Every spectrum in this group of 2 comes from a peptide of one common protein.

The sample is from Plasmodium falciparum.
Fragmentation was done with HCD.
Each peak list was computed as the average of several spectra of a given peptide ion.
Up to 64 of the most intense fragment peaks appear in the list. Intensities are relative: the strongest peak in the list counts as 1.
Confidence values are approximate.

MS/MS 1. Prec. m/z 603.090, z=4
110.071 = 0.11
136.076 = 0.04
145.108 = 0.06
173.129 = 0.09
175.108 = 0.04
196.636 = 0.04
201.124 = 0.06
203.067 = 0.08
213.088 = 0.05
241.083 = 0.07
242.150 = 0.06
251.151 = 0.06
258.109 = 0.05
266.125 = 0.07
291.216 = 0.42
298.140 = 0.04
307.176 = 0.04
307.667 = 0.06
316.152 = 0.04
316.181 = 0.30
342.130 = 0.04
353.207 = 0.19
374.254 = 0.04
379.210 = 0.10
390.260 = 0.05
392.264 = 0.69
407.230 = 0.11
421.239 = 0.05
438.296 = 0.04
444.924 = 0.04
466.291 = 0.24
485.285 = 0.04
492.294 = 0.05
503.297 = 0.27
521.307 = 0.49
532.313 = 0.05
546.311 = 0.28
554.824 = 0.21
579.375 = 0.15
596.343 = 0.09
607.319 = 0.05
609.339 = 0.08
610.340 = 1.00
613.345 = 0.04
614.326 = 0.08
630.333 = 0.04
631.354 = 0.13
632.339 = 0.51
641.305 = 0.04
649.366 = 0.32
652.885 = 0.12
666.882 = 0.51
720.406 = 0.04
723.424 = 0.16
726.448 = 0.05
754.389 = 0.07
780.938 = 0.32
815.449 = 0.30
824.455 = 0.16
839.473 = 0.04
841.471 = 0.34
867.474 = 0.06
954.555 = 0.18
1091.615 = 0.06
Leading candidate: [iTRAQ4plex]-AHILFDIHQIIDSIQETK[iTRAQ4plex] 99%
Marked peaks:
291.216	y1 +K[iTRAQ4plex]
392.264	y2 +T
196.636	y2(2+)
521.307	y3 +E
649.366	y4 +Q
353.207	b2 +[iTRAQ4plex]-AH
466.291	b3 +I
579.375	b4 +L
726.448	b5 +F
841.471	b6 +D
421.239	b6(2+)
954.555	b7 +I
1091.615	b8 +H
546.311	b8(2+)
610.340	b9(2+) +Q
407.230	b9(3+)
666.882	b10(2+) +I
444.924	b10(3+)
723.424	b11(2+) +I
780.938	b12(2+) +D
824.455	b13(2+) +S
374.254	y2-H2O
503.297	y3-H2O
631.354	y4-H2O
632.339	y4-NH3
316.181	y4-H2O(2+)
815.449	b13-H2O(2+)
438.296	a3
173.129	SI-CO internal
201.124	SI internal
203.067	DS internal
242.150	QI internal
251.151	HI internal
258.109	QE internal
266.125	HQ internal
298.140	IDS-H2O internal
316.152	IDS internal
379.210	IHQ internal
492.294	IHQI internal
110.071	imm H
145.108	cleaved tag

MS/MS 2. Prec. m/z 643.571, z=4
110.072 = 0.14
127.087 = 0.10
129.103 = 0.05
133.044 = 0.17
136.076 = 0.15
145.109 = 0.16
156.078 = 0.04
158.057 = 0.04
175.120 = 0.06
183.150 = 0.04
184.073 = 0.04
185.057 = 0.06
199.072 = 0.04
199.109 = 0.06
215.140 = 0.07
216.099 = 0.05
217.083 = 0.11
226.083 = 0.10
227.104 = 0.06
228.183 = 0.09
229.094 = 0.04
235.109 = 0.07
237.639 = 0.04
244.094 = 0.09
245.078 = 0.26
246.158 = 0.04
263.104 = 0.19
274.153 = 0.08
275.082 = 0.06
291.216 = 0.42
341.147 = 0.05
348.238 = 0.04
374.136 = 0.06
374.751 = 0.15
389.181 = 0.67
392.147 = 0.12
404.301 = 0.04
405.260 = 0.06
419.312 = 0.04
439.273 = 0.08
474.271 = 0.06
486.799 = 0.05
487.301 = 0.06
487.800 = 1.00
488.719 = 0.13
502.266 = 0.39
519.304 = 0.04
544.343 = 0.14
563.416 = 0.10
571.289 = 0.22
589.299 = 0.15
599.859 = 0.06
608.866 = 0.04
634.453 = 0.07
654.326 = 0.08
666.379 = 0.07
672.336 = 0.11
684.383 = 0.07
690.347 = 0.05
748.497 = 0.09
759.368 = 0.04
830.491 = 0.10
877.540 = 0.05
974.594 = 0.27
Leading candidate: [iTRAQ4plex]-EDISTC[Carbamidomethyl]NEFDELPENAK[iTRAQ4plex]K[iTRAQ4plex] 99%
Marked peaks:
291.216	y1 +K[iTRAQ4plex]
563.416	y2 +K[iTRAQ4plex]
634.453	y3 +A
748.497	y4 +N
374.751	y4(2+)
877.540	y5 +E
439.273	y5(2+)
974.594	y6 +P
487.800	y6(2+)
544.343	y7(2+) +L
608.866	y8(2+) +E
666.379	y9(2+) +D
274.153	b1 +[iTRAQ4plex]-E
389.181	b2 +D
502.266	b3 +I
589.299	b4 +S
690.347	b5 +T
599.859	y8-H2O(2+)
571.289	b4-H2O
672.336	b5-H2O
246.158	a1
474.271	a3
199.109	PE-CO internal
216.099	NE-CO internal
217.083	DE-CO internal
226.083	NE-H2O internal
227.104	PE internal
235.109	FD-CO internal
244.094	NE internal
245.078	DE internal
263.104	FD internal
275.082	C[Carbamidomethyl]N internal
341.147	PEN internal
374.136	EFD-H2O internal
392.147	EFD internal
684.383	PENAK[iTRAQ4plex] internal
133.044	imm C(cam)
145.109	cleaved tag

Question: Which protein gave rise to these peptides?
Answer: Adenylosuccinate synthetase (Adss, Q8IDF6).

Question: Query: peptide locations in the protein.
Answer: AHILFDIHQIIDSIQETK (113-130), EDISTCNEFDELPENAKK (391-408).

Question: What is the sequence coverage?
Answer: Sequence coverage is 8% (36 of 442 residues).